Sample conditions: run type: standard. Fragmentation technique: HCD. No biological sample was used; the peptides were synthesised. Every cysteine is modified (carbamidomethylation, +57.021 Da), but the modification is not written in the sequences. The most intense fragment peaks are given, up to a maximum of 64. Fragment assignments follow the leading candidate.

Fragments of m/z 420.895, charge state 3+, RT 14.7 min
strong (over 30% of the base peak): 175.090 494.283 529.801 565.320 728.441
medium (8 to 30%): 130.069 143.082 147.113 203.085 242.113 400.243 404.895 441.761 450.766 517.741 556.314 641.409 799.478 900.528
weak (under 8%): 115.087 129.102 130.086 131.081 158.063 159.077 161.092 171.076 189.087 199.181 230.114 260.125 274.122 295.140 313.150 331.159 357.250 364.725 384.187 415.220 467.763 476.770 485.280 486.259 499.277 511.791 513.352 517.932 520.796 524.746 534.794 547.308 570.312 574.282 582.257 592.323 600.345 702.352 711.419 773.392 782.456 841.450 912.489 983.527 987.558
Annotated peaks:
147.113: y1 +K
357.250: y3 +PL
513.352: y4 +R
641.409: y5 +Q
728.441: y6 +S
364.725: y6++
799.478: y7 +A
400.243: y7++
900.528: y8 +T
450.766: y8++
987.558: y9 +S
494.283: y9++
529.801: y10++ +A
565.320: y11++ +A
203.085: b2 +MA
274.122: b3 +A
129.102: y1-H2O
130.086: y1-NH3
711.419: y6-NH3
782.456: y7-NH3
441.761: y8-H2O++
485.280: y9-H2O++
520.796: y10-H2O++
556.314: y11-H2O++
175.090: a2
415.220: prec-NH3+++
115.087: internal AA-CO
131.081: internal AS-CO
143.082: internal AA
159.077: internal AS
161.092: internal ST-CO
171.076: internal ST-H2O
189.087: internal ST
230.114: internal AAS
242.113: internal AST-H2O
260.125: internal AST
331.159: internal AAST
Likeliest peptide: MAASTASQRPLK
Estimated confidence: very strong
Explained intensity: 82%
Backbone bonds with an ion: 10 of 11
Observed mass: 1259.663 Da